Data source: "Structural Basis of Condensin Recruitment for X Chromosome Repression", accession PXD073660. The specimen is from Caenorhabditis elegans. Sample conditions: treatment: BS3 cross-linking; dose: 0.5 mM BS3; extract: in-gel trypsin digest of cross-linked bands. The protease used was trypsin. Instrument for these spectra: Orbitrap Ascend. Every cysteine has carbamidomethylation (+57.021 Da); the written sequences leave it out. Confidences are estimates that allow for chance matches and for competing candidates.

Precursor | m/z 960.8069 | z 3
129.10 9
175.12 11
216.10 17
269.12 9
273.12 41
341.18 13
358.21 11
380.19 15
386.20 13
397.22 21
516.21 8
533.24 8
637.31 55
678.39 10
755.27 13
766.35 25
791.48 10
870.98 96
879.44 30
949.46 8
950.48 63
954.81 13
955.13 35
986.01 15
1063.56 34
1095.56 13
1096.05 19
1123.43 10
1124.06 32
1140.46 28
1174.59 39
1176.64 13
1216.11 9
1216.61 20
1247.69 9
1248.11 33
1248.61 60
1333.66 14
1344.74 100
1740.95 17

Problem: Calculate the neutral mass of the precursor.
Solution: 2879.399 Da, calculated as (m/z − 1.00728) × 3.

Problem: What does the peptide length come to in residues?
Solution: It contains 27 residues.

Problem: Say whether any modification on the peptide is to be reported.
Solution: Yes (oxidation on M5).

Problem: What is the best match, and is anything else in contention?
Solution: TNGIM[Oxidation]TGGYNDPGNKPALIALEPMYAR (99%)

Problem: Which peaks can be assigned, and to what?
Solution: 1344.74 [y12+], 870.98 [y16++], 950.48 [y8+], 1248.61 [y23++ 13C], 637.31 [y5+], 273.12 [b3+], 1174.59 [y22++], 955.13 [p-NH3+++], 1063.56 [y9+], 1248.11 [y23++], 1124.06 [y21++], 879.44 [y7+], 1140.46 [b11+], 766.35 [y6+], 397.22 [int(PGNK)], 1216.61 [y23-CH4SO++ 13C], 1096.05 [y20++ 13C], 216.10 [b2+], 1740.95 [y16+], 954.81 [p-H2O+++], 1176.64 [y10+], 1095.56 [y20++], 386.20 [b4+], 358.21 [a4+], 175.12 [y1+], 1123.43 [b11-NH3+], 1216.11 [y23-CH4SO++], 1247.69 [y11+], 269.12 [int(PGN)], 533.24 [b5+], 516.21 [b5-NH3+]

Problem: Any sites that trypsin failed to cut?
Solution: Count: 0.

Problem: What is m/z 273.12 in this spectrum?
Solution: Identity of m/z 273.12: b3+ - the first 3 residues (TNG), charge 1+.